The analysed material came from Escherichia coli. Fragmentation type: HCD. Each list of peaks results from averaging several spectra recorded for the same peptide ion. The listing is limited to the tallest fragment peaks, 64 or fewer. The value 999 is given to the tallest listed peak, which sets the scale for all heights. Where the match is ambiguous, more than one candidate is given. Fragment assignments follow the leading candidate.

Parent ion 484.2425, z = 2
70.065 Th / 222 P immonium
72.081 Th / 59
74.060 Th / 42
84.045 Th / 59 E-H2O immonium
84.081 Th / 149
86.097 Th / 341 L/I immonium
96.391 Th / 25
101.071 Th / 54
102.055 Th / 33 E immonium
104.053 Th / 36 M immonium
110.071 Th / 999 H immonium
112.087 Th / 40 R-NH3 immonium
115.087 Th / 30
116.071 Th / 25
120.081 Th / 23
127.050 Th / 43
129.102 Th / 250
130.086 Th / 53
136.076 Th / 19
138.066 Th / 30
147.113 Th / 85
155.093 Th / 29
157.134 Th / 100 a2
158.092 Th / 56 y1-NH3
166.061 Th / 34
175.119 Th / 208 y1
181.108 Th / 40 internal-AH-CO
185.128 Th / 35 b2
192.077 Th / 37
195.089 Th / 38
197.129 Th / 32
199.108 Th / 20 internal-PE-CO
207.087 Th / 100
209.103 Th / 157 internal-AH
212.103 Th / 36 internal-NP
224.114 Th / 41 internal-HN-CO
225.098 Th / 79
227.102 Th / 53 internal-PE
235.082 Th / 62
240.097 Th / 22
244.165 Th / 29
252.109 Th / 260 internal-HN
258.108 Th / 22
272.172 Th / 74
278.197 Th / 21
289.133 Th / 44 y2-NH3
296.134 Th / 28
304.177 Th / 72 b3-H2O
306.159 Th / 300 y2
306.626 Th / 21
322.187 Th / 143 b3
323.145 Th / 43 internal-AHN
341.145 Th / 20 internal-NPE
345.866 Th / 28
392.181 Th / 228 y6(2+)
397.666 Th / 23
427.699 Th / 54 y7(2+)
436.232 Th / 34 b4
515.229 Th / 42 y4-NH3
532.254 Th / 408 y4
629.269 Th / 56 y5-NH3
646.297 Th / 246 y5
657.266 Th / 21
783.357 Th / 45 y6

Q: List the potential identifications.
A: {"LAHNPEMR": "confident, 99%"}

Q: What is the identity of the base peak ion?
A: It is H immonium at m/z 110.071: the immonium ion of histidine.

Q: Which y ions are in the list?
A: y1, y2, y4, y5, y6 and y7.